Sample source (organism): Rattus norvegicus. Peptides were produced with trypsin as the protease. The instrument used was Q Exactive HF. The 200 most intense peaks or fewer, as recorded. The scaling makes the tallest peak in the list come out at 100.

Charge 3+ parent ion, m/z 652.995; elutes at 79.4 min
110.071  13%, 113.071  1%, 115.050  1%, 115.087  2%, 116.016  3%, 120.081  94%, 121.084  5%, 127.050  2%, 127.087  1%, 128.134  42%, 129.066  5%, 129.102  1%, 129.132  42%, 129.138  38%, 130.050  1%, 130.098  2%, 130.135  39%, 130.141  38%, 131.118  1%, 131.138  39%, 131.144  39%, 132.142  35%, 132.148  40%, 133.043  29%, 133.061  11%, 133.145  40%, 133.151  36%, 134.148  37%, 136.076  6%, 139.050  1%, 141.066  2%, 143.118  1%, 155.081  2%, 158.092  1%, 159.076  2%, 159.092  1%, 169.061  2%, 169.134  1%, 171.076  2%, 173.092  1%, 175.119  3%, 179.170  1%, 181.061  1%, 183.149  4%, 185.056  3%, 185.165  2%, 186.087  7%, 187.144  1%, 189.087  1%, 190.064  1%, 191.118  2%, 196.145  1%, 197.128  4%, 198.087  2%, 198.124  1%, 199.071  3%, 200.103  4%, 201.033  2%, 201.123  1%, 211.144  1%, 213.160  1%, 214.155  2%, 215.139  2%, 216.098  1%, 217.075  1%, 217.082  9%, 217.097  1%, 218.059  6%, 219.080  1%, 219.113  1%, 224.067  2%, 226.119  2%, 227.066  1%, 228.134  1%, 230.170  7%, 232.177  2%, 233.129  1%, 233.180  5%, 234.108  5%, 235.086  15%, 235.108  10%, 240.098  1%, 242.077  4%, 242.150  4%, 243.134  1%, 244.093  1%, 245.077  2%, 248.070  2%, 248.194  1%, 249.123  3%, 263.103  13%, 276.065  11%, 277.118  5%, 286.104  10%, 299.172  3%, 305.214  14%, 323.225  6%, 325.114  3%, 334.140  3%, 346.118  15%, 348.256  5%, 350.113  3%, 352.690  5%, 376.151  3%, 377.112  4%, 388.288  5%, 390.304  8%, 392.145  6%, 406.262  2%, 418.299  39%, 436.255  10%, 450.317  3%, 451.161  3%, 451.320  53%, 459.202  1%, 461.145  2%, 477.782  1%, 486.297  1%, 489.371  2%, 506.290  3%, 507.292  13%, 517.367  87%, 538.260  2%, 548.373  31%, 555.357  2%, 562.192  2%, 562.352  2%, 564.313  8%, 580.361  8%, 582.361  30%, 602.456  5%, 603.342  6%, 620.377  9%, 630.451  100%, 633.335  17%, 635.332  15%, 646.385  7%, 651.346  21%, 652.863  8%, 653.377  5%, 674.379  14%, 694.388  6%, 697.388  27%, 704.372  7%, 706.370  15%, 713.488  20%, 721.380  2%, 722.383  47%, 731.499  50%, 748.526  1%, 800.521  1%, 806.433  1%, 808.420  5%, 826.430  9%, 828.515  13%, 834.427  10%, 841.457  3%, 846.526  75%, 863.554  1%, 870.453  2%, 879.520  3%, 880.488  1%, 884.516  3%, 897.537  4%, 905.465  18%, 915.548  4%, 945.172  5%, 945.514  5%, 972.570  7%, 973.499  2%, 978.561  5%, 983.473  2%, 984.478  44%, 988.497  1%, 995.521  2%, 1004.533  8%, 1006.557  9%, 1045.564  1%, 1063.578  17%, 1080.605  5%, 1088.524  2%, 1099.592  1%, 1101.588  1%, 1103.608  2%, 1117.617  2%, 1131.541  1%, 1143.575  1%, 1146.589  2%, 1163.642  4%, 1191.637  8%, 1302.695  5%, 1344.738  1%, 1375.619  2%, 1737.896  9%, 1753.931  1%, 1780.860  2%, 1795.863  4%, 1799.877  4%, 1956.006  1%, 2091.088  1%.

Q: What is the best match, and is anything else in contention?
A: (+304.21)-MAGSAFDFEN(+0.98)MK(+304.21)
Match probability: 99%

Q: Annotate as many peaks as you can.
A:
immonium F: 120.081
immonium F M+1: 121.084
tag reporter: 128.134
tag reporter: 129.132
tag reporter: 129.138
tag reporter: 130.135
tag reporter: 130.141
tag reporter: 131.138
tag reporter: 131.144
tag reporter: 132.142
tag reporter: 132.148
tag reporter: 133.145
tag reporter: 133.151
tag reporter: 134.148
AGS-H2O internal: 198.087
AGS internal: 216.098
intact tag: 305.214
AFD internal: 334.140
DFE internal: 392.145
b1: 436.255
y1: 451.320
b2: 507.292
b3: 564.313
y2: 582.361
b4-H2O: 633.335
b4: 651.346
a5: 694.388
y3: 697.388
b5-H2O: 704.372
b5: 722.383
y4-H2O: 808.420
y4: 826.430
y5: 973.499
b7: 984.478
y6: 1088.524
b8: 1131.541
b10: 1375.619

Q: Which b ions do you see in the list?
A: b1, b2, b3, b4, b5, b7, b8 and b10.

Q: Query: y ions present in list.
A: y1, y2, y3, y4, y5 and y6.